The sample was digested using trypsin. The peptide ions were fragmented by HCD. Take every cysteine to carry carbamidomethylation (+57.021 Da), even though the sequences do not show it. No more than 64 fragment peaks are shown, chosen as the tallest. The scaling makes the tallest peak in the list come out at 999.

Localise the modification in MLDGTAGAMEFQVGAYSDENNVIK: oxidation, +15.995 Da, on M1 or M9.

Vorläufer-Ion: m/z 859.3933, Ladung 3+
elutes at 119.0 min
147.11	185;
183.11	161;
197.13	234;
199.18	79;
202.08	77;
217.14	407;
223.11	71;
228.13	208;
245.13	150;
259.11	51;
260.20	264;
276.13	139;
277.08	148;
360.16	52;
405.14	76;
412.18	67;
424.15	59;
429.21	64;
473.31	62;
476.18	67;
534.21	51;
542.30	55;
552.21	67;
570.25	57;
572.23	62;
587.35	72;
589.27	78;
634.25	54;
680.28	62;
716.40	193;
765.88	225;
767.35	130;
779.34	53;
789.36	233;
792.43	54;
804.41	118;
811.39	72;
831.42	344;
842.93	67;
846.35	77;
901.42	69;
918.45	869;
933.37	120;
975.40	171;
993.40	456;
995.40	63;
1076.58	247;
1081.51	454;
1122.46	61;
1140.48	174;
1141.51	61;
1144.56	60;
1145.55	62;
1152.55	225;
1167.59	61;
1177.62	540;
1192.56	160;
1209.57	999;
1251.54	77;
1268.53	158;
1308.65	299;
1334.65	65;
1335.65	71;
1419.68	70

For b2 at 245.13, b3 at 360.16 and b6 at 589.27, M9 gives a match and placement on M1 gives none. So it is M9: MLDGTAGAM(+15.99)EFQVGAYSDENNVIK.

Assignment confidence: 0.99
Peak assignments: 147.11 -> y1 +K; 260.20 -> y2 +I; 473.31 -> y4 +NV; 587.35 -> y5 +N; 716.40 -> y6 +E; 831.42 -> y7 +D; 918.45 -> y8 +S; 1081.51 -> y9 +Y; 1152.55 -> y10 +A; 1209.57 -> y11 +G; 1308.65 -> y12 +V; 245.13 -> b2 +ML; 360.16 -> b3 +D; 589.27 -> b6 +GTA; 993.40 -> b10; 1140.48 -> b11 +F; 1268.53 -> b12 +Q; 901.42 -> y8-NH3; 1192.56 -> y11-NH3; 1419.68 -> y13-NH3; 846.35 -> b9-H2O; 975.40 -> b10-H2O; 1122.46 -> b11-H2O; 217.14 -> a2; 276.13 -> internal-FQ; 277.08 -> internal-M(+15.99)E; 405.14 -> internal-GAM(+15.99)E; 424.15 -> internal-M(+15.99)EF; 552.21 -> internal-M(+15.99)EFQ
Likely interfering peptide: INSNITGNLNFAAELK (2+), giving 228.13 -> b2; 429.21 -> b4; 542.30 -> b5; 1076.58 -> y10; 1177.62 -> y11